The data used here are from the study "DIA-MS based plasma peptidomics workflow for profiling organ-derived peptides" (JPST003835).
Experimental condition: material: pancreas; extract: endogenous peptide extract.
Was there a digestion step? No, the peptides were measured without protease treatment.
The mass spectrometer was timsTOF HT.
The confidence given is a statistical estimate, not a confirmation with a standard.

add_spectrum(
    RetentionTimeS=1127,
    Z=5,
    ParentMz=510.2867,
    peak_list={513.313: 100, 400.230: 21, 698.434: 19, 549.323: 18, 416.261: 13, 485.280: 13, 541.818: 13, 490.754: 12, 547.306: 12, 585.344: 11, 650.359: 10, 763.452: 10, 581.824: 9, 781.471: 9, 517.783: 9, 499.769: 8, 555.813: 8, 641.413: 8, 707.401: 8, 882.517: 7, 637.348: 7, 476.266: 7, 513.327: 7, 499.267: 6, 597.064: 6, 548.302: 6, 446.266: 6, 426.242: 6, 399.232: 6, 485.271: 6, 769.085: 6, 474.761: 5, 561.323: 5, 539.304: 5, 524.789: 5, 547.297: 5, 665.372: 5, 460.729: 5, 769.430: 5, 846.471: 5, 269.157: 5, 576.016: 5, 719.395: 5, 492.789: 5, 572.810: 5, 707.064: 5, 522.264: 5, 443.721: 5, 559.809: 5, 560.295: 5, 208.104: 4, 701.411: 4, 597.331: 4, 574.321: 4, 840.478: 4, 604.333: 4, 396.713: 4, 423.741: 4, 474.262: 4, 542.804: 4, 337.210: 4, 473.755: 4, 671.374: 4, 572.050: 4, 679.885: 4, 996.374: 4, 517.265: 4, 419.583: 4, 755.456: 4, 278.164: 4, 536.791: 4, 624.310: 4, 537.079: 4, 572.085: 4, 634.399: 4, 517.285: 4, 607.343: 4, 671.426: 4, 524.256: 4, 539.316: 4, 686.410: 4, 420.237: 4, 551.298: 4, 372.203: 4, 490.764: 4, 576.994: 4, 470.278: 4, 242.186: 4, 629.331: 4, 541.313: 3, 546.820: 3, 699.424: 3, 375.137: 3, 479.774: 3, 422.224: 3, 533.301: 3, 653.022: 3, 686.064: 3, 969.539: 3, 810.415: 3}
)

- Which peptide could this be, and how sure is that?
  1. KNWQNVRALYIKSTM(ox)GKPQRL (near certain, 99%)

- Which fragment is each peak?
  399.232: y3-NH3
416.261: y3
473.755: y8++
485.280: y9-CH4SO++
490.754: b8-NH3++
499.267: b8++
513.313: y4
517.285: y9++
541.313: y14+++
547.297: b9-NH3++
555.813: b9++
572.810: y10-NH3++
637.348: b10++
641.413: y5
698.434: y6
707.064: y18+++
707.401: y18+++ iso1
719.395: y12++
769.085: y19+++
781.471: y7-CH4SO
882.517: y8-CH4SO

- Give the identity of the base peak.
  The peak at m/z 513.313 is the ion y4, which here means the last 4 residues (PQRL), charge 1+.

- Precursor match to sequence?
  The calculated m/z is 510.2854, so the error is +2.6 ppm.

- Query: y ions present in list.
  y3, y4, y5, y6, y8, y9, y12, y14, y18 and y19.

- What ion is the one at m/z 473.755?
  m/z 473.755 is labelled y8++, which refers to the last 8 residues (TMGKPQRL), charge 2+.